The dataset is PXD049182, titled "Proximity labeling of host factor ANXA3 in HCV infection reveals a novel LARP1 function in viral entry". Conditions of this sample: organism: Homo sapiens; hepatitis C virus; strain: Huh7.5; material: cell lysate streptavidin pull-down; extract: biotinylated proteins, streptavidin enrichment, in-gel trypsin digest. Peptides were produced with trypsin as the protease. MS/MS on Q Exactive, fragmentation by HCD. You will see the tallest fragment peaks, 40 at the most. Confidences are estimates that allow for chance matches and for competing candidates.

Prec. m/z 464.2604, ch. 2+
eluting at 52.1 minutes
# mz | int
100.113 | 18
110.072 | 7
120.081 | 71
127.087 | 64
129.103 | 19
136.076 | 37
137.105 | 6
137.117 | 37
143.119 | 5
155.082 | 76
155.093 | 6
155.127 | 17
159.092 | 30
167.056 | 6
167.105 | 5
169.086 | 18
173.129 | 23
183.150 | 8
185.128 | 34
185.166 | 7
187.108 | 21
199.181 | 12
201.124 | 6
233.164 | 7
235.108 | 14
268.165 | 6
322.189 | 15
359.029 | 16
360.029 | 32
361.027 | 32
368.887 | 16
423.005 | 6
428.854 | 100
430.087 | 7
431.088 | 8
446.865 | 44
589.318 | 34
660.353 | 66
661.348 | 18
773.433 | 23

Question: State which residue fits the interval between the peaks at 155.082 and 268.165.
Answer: The spacing of 113.083 matches leucine or isoleucine (L/I), whose residue mass is 113.084.

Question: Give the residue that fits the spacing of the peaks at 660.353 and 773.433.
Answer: The distance between the peaks is 113.080, which fits the residue mass of leucine or isoleucine (L/I), 113.084.

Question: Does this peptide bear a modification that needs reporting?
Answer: Yes. Modification list: a heavy SILAC label on R8.

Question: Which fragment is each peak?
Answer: F immonium at 120.081 | a2 at 127.087 | b2 at 155.082 | W immonium at 159.092 | y1 at 185.128 | b3 at 268.165 | y4 at 589.318 | y5 at 660.353 | y6 at 773.433

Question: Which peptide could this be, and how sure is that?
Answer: GPIAFWAR(+10.01)
Assignment confidence: probable